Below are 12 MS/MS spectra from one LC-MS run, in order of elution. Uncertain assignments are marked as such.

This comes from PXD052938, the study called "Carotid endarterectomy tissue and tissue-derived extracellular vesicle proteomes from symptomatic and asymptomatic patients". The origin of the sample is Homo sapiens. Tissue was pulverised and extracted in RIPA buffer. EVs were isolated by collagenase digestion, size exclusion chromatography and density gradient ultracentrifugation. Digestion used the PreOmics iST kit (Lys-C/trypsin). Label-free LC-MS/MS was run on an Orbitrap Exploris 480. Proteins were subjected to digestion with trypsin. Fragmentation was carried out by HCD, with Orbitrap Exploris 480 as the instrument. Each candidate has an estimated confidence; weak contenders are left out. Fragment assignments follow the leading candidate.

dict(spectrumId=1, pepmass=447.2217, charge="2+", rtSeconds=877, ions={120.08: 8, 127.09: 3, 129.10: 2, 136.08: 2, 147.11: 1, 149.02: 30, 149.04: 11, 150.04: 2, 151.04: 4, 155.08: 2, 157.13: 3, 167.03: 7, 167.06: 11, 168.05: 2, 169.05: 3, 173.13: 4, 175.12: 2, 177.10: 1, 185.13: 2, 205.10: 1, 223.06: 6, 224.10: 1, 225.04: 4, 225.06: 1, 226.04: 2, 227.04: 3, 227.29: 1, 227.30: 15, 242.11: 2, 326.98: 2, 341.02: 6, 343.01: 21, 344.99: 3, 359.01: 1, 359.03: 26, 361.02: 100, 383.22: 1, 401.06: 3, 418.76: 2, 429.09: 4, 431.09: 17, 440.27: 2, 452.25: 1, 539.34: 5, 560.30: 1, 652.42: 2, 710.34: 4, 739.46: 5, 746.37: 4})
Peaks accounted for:
147.11 y1 +K
560.30 y5
746.37 y7 +GE
205.10 b2 +FG
129.10 y1-H2O
177.10 a2
120.08 imm. F
What it could be:
1. FGEIQGDK: tentative, 60%
Observed mass: 892.429 Da

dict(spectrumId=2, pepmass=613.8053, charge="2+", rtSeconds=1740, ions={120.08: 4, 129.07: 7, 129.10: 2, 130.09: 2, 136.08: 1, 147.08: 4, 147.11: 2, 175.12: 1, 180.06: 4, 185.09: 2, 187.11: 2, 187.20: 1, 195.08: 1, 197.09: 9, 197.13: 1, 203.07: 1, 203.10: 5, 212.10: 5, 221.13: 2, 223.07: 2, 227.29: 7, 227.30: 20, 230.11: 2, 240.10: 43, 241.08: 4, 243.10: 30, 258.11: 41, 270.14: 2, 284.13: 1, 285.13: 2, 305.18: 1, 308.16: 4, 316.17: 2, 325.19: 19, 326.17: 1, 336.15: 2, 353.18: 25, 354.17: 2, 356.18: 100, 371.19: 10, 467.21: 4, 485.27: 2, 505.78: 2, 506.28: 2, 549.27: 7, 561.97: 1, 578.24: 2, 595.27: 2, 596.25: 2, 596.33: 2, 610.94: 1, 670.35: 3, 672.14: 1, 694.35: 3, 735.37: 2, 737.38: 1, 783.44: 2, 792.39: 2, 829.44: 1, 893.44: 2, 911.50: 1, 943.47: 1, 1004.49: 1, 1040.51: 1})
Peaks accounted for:
147.11 y1 +K
549.27 y5
735.37 y7 +SV
792.39 y8 +G
893.44 y9 +T
1040.51 y10 +F
187.11 b2 +VS
129.10 y1-H2O
130.09 y1-NH3
485.27 y5-CH4SO
829.44 y9-CH4SO
316.17 b3-H2O
120.08 imm. F
What it could be:
1. VSFTGSVPTGM[Oxidation]K: doubtful, 35%
2. VSFTGSVP[Oxidation]TGMK: doubtful, 5%
Positional isomers that this scan does not fully resolve.
Observed mass: 1225.596 Da

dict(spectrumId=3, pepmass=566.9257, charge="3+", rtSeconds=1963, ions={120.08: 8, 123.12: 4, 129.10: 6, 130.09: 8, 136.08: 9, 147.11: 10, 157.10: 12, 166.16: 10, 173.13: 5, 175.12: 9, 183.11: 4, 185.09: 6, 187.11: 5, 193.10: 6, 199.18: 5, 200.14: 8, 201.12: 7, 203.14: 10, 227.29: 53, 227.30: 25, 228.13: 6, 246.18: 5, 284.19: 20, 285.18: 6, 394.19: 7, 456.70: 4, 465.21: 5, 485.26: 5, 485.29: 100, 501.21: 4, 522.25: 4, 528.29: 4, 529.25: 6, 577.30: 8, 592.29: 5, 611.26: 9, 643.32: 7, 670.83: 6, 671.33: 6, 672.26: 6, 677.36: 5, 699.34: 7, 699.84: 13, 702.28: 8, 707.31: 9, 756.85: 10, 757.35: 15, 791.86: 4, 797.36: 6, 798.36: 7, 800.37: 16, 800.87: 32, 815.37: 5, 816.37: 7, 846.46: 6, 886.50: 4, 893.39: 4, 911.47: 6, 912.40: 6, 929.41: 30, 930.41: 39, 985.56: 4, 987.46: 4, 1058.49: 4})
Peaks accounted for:
175.12 y1 +R
592.29 y6
707.31 y7 +D
699.34 y14^2
893.39 b8
528.29 y6-CH4SO
643.32 y7-CH4SO
What it could be:
1. DWHGVP[Oxidation]GQVDAAM[Oxidation]AGR: doubtful, 20%
2. DW[Oxidation]HGVPGQVDAAM[Oxidation]AGR: doubtful, 10%
3. DWH[Oxidation]GVPGQVDAAM[Oxidation]AGR: doubtful, 10%
Positional isomers that this scan does not fully resolve.
Observed mass: 1697.755 Da

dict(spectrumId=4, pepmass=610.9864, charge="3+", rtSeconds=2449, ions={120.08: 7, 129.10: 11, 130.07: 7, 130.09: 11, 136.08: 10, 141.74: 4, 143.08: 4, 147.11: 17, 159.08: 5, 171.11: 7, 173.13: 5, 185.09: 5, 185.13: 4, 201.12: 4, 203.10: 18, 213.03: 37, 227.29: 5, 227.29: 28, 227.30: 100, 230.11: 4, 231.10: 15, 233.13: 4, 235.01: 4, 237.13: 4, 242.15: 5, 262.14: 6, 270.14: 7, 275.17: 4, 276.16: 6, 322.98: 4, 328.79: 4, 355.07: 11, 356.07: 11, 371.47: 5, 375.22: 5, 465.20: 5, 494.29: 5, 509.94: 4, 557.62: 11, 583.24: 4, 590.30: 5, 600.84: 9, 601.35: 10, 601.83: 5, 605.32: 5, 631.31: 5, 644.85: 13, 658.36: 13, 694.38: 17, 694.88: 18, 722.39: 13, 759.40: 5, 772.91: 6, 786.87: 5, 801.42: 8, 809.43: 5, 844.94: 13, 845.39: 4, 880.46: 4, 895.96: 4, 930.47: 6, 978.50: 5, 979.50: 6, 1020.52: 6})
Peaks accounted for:
494.29 y8^2
600.84 y10^2 +NV
658.36 y11^2 +N[Deamidated]
722.39 y12^2 +Q
772.91 y13^2 +T
801.42 y14^2 +G
844.94 y15^2 +S
880.46 y16^2 +A
143.08 b2 +AA
230.11 b3 +S
120.08 imm. F
601.35 y10^2 M+1
What it could be:
1. AASGTQN[Deamidated]NVLRGEPFIR: leaning, 75%
2. AASGTQNN[Deamidated]VLRGEPFIR: doubtful, 10%
Positional isomers that this scan does not fully resolve.
Observed mass: 1829.937 Da

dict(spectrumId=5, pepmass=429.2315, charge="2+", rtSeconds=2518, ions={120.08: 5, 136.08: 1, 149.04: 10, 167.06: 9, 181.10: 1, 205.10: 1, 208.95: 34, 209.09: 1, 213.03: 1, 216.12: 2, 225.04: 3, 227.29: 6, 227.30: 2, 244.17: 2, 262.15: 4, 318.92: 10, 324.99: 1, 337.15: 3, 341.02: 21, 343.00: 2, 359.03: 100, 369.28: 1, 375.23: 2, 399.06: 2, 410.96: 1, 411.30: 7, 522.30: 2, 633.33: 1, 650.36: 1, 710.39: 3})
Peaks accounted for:
244.17 y2 +PK
710.39 y6
205.10 b2 +FG
120.08 imm. F
136.08 imm. Y
What it could be:
1. FGYVFPK: tentative, 50%
Observed mass: 856.448 Da

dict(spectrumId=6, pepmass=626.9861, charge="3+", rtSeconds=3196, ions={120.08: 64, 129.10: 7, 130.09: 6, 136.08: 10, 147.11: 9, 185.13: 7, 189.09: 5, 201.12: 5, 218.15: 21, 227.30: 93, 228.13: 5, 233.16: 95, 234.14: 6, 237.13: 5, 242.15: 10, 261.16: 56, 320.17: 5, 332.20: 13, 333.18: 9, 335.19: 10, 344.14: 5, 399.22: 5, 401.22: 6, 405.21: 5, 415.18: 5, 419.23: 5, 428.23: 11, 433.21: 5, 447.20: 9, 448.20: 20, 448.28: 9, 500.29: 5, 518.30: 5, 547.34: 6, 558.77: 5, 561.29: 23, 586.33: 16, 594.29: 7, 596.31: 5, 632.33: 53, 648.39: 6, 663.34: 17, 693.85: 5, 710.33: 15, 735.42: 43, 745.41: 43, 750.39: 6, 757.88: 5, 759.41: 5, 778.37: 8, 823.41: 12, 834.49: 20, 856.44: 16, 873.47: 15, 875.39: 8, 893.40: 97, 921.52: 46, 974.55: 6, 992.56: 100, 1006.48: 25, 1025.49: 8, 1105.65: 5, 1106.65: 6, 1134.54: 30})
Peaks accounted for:
147.11 y1 +K
218.15 y2 +A
333.18 y3 +D
448.20 y4 +D
561.29 y5 +L
632.33 y6 +A
745.41 y7 +I
873.47 y8 +Q
320.17 b2 +YR
663.34 b5 +ITE
778.37 b6 +N[Deamidated]
893.40 b7 +D
447.20 b7^2
1006.48 b8 +I
1134.54 b9 +Q
129.10 y1-H2O
130.09 y1-NH3
201.12 y2-NH3
856.44 y8-NH3
428.23 y8-H2O^2
875.39 b7-H2O
558.77 b9-H2O^2
344.14 int(N[Deamidated]DI)
415.18 int(ALDD)
136.08 imm. Y
What it could be:
1. YRITEN[Deamidated]DIQIALDDAK: confident, 99%
Error: -0.3 ppm
Observed mass: 1877.936 Da

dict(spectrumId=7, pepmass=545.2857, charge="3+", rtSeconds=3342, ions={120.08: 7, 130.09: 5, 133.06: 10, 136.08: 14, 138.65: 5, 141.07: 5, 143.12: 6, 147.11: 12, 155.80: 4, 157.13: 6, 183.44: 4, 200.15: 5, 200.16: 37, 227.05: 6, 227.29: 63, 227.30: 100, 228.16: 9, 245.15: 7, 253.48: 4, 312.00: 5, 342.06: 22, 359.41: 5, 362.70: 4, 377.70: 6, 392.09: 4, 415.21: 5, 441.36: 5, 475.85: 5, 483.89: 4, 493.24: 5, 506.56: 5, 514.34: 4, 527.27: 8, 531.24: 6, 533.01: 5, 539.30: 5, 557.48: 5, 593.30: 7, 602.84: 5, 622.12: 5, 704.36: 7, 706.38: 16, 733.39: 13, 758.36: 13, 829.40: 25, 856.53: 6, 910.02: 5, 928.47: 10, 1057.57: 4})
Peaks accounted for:
147.11 y1 +K
593.30 y5
706.38 y6 +L
531.24 b4
758.36 b7 +LGG
829.40 b8 +A
415.21 b8^2
928.47 b9 +V
130.09 y1-NH3
120.08 imm. F
What it could be:
1. HM[Oxidation]VFLGGAVLADIM[Oxidation]K: tentative, 40%
Observed mass: 1632.835 Da

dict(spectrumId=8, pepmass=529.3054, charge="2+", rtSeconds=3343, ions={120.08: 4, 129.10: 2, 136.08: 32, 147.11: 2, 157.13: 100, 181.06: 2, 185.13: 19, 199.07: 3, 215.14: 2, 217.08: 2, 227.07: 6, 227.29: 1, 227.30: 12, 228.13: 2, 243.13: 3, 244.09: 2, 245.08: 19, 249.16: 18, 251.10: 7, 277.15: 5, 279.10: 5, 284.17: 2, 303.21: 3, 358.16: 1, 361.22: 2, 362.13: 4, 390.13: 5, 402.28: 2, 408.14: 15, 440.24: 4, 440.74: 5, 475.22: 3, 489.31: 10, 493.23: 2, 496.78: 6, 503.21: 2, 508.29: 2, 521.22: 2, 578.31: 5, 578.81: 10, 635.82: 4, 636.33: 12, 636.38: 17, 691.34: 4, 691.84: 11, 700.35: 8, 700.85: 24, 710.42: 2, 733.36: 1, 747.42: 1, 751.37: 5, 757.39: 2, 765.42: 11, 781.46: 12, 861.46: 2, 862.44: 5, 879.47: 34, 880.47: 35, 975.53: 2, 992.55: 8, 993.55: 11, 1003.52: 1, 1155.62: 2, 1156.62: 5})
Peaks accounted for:
147.11 y1 +K
284.17 y2 +H
710.42 y6
781.46 y7 +A
277.15 b2 +YI
129.10 y1-H2O
249.16 a2
136.08 imm. Y
What it could be:
1. YIAELLAHK: tentative, 40%
Observed mass: 1056.596 Da

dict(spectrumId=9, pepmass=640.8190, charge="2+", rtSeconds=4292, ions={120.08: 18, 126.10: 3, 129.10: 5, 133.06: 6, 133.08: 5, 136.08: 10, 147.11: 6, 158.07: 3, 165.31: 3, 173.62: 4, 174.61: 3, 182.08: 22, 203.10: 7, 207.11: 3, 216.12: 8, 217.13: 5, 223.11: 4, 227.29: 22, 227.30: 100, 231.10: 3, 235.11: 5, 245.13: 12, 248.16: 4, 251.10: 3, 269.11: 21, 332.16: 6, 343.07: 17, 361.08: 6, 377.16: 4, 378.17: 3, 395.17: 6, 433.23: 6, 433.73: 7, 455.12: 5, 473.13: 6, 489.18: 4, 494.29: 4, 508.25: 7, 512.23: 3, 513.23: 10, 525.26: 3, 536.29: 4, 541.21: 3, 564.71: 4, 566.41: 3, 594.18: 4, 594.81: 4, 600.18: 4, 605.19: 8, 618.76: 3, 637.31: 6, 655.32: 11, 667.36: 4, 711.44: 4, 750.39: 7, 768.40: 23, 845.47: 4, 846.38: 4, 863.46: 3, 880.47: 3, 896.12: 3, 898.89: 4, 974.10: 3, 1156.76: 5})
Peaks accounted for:
182.08 y1 +Y
269.11 y2 +S
513.23 y4 +PF
395.17 b3 +EQH
508.25 b4 +L
655.32 b5 +F
768.40 b6 +L
433.23 b7^2 +P
251.10 y2-H2O
377.16 b3-H2O
637.31 b5-H2O
750.39 b6-H2O
332.16 int(PFS)
120.08 imm. F
136.08 imm. Y
What it could be:
1. EQHLFLPFSY: confident, 99%
Error: -0.2 ppm
Observed mass: 1279.623 Da

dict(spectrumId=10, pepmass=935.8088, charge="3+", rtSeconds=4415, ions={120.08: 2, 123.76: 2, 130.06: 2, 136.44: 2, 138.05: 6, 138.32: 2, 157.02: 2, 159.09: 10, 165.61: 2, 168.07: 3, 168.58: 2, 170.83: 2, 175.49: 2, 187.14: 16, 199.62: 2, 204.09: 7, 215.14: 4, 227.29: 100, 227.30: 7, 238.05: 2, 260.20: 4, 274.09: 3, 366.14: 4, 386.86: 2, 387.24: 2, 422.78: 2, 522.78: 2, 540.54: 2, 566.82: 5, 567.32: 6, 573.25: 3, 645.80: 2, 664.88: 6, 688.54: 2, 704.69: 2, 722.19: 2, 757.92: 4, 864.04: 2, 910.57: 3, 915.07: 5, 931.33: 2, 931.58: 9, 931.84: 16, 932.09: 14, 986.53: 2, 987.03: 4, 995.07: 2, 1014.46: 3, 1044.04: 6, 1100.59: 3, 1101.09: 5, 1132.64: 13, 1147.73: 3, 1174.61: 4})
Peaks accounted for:
260.20 y2 +LK
1132.64 y9
566.82 y9^2
664.88 y11^2 +PV
757.92 y12^2 +W
986.53 y16^2
1044.04 y17^2 +N[Deamidated]
1100.59 y18^2 +L
215.14 b2 +TI
187.14 a2
159.09 imm. W
567.32 y9^2 M+1
987.03 y16^2 M+1
1101.09 y18^2 M+1
What it could be:
1. TIDQM[Oxidation]LN[Deamidated]SELQWPVPDIYLRDLK at M+1: leaning, 70%
2. TIDQM[Oxidation]LNSELQ[Deamidated]WPVPDIYLRDLK at M+1: doubtful, 5%
Observed mass: 2804.405 Da (M+1 peak)

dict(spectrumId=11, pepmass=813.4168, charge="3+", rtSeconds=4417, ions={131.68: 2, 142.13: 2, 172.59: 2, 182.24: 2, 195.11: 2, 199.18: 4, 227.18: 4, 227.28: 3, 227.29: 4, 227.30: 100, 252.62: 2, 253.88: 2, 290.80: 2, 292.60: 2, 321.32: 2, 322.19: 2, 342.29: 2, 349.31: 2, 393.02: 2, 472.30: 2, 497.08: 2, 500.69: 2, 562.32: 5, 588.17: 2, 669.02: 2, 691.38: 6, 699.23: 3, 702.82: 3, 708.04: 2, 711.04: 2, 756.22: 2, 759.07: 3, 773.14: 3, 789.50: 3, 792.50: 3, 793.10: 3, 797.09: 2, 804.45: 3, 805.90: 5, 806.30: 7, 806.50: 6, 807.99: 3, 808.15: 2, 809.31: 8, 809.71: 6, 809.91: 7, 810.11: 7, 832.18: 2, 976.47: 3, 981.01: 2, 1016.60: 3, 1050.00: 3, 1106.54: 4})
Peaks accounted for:
562.32 y6
804.45 y8 +EL
1016.60 y10 +VL
976.47 y18^2
1050.00 y19^2 +M[Oxidation]
1106.54 y20^2 +L
227.18 b2 +IL
199.18 a2
What it could be:
1. ILLM[Oxidation]DLNEEDPTVLELGITGSK, carrying a sodium ion in place of a proton (+21.982 Da) at an undetermined site: tentative, 40%
Observed mass: 2437.229 Da

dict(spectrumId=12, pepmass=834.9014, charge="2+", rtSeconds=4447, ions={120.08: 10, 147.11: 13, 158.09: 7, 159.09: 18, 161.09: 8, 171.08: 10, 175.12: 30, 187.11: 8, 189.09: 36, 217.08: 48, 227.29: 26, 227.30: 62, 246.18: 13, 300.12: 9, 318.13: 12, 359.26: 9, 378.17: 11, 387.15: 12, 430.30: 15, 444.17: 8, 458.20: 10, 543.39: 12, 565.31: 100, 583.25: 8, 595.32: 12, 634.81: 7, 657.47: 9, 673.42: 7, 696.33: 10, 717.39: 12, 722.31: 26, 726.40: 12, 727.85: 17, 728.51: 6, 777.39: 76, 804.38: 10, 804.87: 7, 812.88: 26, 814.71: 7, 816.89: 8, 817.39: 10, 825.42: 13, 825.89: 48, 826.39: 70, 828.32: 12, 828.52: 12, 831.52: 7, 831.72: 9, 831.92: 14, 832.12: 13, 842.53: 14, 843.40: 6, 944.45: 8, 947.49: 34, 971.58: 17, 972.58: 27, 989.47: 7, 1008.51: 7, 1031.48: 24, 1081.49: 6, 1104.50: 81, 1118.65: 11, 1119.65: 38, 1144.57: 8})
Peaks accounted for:
175.12 y1 +R
583.25 y5
696.33 y6 +I
843.40 y7 +F
944.45 y8 +T
1031.48 y9 +S
1144.57 y10 +L
378.17 b3 +VYD
826.39 b7
158.09 y1-NH3
825.89 prec-H2O^2
120.08 imm. F
What it could be:
1. VYDFLSTFITSGM[Dioxidation]R: fairly confident, 85%
Error: +1.0 ppm
Observed mass: 1667.788 Da